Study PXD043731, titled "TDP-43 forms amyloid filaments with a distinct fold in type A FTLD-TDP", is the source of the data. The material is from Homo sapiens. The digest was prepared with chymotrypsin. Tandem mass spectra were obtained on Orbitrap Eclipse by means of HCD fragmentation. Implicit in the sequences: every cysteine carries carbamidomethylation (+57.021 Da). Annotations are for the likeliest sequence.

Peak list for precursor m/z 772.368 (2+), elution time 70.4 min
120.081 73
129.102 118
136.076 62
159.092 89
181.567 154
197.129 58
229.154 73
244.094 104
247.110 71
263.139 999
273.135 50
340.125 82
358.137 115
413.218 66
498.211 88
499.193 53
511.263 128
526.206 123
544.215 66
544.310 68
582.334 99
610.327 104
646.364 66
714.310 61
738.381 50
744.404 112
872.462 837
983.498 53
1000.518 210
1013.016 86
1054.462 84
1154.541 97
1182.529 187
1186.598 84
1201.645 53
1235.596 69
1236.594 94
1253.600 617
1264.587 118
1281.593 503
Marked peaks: F immonium 120.081, W immonium 159.092, int VP 197.129, b2 244.094, y2 263.139, b3-18 340.125, b3 358.137, int QPER 511.263, b4-18 526.206, b4 544.215, int PERQV 610.327, y5 646.364, y7 872.462, y8-17 983.498, y8 1000.518, b8 1054.462, a9 1154.541, b9 1182.529, y9 1186.598, a10 1253.600, b10-17 1264.587, b10 1281.593
Proposed peptide: ENNWQPERQVPF (confidence 0.99)
PTMs: none
Chemical formula: C69H98N20O21
Bonds covered: 8 of 11
From protein: RNA-binding protein FXR1 (FXR1, P51114)
Location: 33-44
Protein's organism: Homo sapiens